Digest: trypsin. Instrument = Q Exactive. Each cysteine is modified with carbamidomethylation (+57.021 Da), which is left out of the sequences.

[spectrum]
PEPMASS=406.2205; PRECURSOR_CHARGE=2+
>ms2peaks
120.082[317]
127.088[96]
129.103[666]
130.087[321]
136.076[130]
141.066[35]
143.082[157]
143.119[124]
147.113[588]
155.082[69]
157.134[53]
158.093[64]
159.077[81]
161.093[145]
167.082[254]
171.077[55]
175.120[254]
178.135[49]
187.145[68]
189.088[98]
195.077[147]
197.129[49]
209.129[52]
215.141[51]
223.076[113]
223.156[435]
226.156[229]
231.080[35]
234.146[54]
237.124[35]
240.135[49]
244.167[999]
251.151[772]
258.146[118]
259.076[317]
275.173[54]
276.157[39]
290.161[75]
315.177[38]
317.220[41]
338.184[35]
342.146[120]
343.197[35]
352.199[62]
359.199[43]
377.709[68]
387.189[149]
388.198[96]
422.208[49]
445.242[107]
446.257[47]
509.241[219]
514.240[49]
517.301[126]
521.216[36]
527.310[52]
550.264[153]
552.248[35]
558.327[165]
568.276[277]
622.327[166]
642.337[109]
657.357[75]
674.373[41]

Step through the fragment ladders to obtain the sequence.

The precursor sits at m/z 406.2205 with charge 2+, so the neutral mass is 810.426 Da.

y series from the C-terminal end, starting value H2O + H+ (19.018):
y1 147.113: +128.095 = K
y2 244.167: +97.054 = P
y 674.373: +430.206 = an unresolved gap
Step from the last y ion to MH+: 137.06 = H

Start at 1.007 (a proton) and follow the b series from the N-terminus:
b2 251.151: +250.144 = a mass that would fit H + L/I
b3 352.199: +101.048 = T
b5 568.276: +216.077 = a mass that would fit D + T, or E + S
MH+ less water exceeds the last b ion by 225.15, corresponding to a mass that would fit K + P

Between the cleavages of b 251.151 and y 674.373, by the precursor mass: 113.08 = L/I

Together the steps give HLT[gap 216.077]PK, with each open stretch written as its mass. Leu and Ile weigh the same, so both are written L.

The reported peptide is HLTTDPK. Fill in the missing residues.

The gap of 216.077 is TD, calculated 216.075.
Whole peptide: calculated 810.424 Da, measured 810.426.

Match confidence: 0.99
Fragment assignments:
y1	147.113
y2	244.167
y6	674.373
b2	251.151
b3	352.199
b5	568.276
y1-H2O	129.103
y1-NH3	130.087
y2-H2O	226.156
b5-H2O	550.264
a2	223.156